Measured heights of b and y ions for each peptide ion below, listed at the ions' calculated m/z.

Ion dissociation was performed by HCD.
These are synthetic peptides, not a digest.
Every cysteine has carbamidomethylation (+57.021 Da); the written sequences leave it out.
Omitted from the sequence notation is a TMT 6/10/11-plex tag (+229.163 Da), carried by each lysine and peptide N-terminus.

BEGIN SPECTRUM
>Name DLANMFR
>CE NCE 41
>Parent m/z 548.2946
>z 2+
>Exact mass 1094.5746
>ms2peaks
175.119, 67 "y1"
322.187, 7 "y2"
345.197, 39 "b1"
453.228, 5 "y3"
458.281, 27 "b2"
529.318, 40 "b3"
567.271, 4 "y4"
638.308, 9 "y5"
643.361, 100 "b4"
751.392, 57 "y6"
774.402, 21 "b5"
END SPECTRUM

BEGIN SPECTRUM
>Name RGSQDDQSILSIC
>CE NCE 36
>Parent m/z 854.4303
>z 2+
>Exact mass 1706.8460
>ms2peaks
179.048, 67 "y1"
292.133, 20 "y2"
379.165, 5 "y3"
386.271, 5 "b1"
444.722, 65 "b6++"
508.752, 25 "b7++"
552.268, 100 "b8++"
608.810, 55 "b9++"
658.383, 4 "b4"
665.352, 45 "b10++"
708.868, 25 "b11++"
773.410, 25 "b5"
888.437, 43 "b6"
1016.496, 10 "b7"
1103.528, 31 "b8"
1216.612, 21 "b9"
1329.696, 9 "b10"
1416.728, 9 "b11"
END SPECTRUM

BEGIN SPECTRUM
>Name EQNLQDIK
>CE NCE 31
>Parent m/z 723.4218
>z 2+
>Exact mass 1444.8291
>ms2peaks
359.213, 26 "b1"
376.276, 32 "y1"
487.271, 14 "b2"
489.360, 99 "y2"
601.314, 16 "b3"
604.387, 14 "y3"
714.398, 45 "b4"
732.445, 21 "y4"
842.457, 12 "b5"
845.529, 12 "y5"
957.484, 100 "b6"
959.572, 14 "y6"
1070.568, 20 "b7"
1087.631, 18 "y7"
END SPECTRUM

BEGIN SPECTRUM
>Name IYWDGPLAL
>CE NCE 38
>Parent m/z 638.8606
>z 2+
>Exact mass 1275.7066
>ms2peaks
132.102, 9 "y1"
203.139, 10 "y2"
343.254, 15 "b1"
506.318, 23 "b2"
692.397, 8 "b3"
807.424, 19 "b4"
864.445, 100 "b5"
961.498, 2 "b6"
1074.582, 4 "b7"
END SPECTRUM

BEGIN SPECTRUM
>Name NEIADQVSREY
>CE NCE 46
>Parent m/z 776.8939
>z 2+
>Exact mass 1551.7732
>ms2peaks
182.081, 9 "y1"
311.124, 2 "y2"
344.213, 45 "b1"
391.196, 4 "y6++"
467.225, 5 "y3"
473.256, 100 "b2"
554.257, 6 "y4"
586.340, 36 "b3"
653.325, 3 "y5"
657.377, 20 "b4"
772.404, 47 "b5"
781.384, 18 "y6"
896.411, 2 "y7"
900.462, 10 "b6"
967.448, 3 "y8"
1080.532, 2 "y9"
END SPECTRUM

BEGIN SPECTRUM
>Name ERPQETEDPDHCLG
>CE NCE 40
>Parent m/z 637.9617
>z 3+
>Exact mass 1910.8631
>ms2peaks
349.154, 2 "y3"
359.213, 2 "b1"
435.238, 3 "b5++"
485.761, 3 "b6++"
515.314, 3 "b2"
550.283, 9 "b7++"
607.796, 100 "b8++"
612.367, 2 "b3"
656.323, 3 "b9++"
713.836, 53 "b10++"
1099.558, 1 "b7"
1214.585, 6 "b8"
1426.665, 2 "b10"
END SPECTRUM

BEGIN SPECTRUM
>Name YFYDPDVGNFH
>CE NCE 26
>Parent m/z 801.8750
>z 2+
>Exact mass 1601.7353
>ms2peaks
156.077, 31 "y1"
303.145, 12 "y2"
393.234, 5 "b1"
417.188, 3 "y3"
474.210, 11 "y4"
540.302, 4 "b2"
573.278, 22 "y5"
703.365, 6 "b3"
785.358, 52 "y7"
818.392, 100 "b4"
900.385, 1 "y8"
1030.472, 41 "b6"
1063.448, 1 "y9"
1129.540, 12 "b7"
1186.562, 6 "b8"
1210.516, 2 "y10"
1300.605, 21 "b9"
1447.673, 25 "b10"
END SPECTRUM

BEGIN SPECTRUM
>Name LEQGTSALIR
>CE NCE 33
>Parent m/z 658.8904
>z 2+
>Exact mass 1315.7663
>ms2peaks
175.119, 100 "y1"
288.203, 4 "y2"
343.254, 50 "b1"
401.287, 4 "y3"
472.297, 46 "b2"
559.356, 4 "y5"
600.355, 17 "b3"
657.377, 8 "b4"
660.404, 4 "y6"
717.425, 21 "y7"
758.425, 8 "b5"
845.484, 42 "y8"
916.494, 50 "b7"
974.527, 42 "y9"
1029.578, 46 "b8"
1142.662, 25 "b9"
END SPECTRUM

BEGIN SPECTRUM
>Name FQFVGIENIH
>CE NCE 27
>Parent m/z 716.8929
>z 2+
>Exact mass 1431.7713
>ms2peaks
156.077, 100 "y1"
269.161, 14 "y2"
383.204, 12 "y3"
512.246, 7 "y4"
652.366, 11 "b3"
682.352, 7 "y6"
751.434, 23 "b4"
808.456, 18 "b5"
921.540, 24 "b6"
1050.582, 14 "b7"
1164.625, 46 "b8"
1277.709, 63 "b9"
END SPECTRUM

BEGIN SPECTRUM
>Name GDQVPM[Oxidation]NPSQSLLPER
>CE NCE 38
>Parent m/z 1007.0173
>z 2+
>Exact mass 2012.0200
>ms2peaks
175.119, 28 "y1"
287.192, 8 "b1"
304.162, 1 "y2"
401.214, 36 "y3"
402.219, 96 "b2"
514.298, 9 "y4"
530.277, 100 "b3"
627.382, 3 "y5"
629.346, 66 "b4"
714.414, 4 "y6"
726.398, 3 "b5"
842.473, 3 "y7"
873.434, 1 "b6"
929.505, 2 "y8"
987.477, 3 "b7"
1026.558, 12 "y9"
1140.601, 5 "y10"
1384.689, 2 "y12"
END SPECTRUM